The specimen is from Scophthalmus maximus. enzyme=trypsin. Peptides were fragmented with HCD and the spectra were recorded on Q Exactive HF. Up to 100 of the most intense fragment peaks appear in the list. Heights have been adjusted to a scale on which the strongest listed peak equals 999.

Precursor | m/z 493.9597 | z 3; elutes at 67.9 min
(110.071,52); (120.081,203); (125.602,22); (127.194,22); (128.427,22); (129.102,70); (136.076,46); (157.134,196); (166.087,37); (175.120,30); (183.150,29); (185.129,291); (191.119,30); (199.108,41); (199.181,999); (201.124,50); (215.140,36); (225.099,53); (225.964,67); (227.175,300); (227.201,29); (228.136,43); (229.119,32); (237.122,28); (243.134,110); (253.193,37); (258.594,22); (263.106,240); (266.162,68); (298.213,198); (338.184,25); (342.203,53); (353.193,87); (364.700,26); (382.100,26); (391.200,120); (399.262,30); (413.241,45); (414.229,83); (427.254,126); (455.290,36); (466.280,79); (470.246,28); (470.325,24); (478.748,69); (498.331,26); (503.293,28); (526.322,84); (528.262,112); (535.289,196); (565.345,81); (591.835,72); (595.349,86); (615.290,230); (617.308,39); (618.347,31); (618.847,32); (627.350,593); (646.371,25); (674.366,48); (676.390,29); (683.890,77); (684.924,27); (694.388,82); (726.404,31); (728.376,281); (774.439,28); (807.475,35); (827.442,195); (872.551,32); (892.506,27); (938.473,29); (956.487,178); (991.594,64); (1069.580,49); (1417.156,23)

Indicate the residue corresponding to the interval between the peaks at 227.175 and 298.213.
The distance between the peaks is 71.038, which fits the residue mass of alanine (A), 71.037.

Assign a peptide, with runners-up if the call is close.
LIALLEVLSHKPM(+15.99)
Estimated probability: 0.90
Next best: LIALLEVLSHKP(+15.99)M (confidence 0.10)

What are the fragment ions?
ion	m/z
y2	263.106
y3	391.200
y4	528.262
y5	615.290
y6	728.376
y7	827.442
y7++	414.229
y8	956.487
y8++	478.748
y9	1069.580
y9++	535.289
y10++	591.835
y11++	627.350
y12++	683.890
b2	227.175
b3	298.213
y2-CH4SO	199.108
y8-H2O	938.473
y9-CH4SO++	503.293
y11-CH4SO++	595.349
y11-H2O++	618.347
a2	199.181
int(IA-CO)	157.134
int(IA)	185.129
int(LS)	201.124
int(LE-CO)	215.140
int(SH)	225.099
int(EV)	229.119
int(LE)	243.134
int(HK)	266.162
int(LSH)	338.184
int(LEV)	342.203
int(SHK)	353.193
int(ALLE)	427.254
int(LSHK)	466.280
imm H	110.071
y11-H2O++ 13C	618.847

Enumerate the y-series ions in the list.
y2, y3, y4, y5, y6, y7, y8, y9, y10, y11 and y12.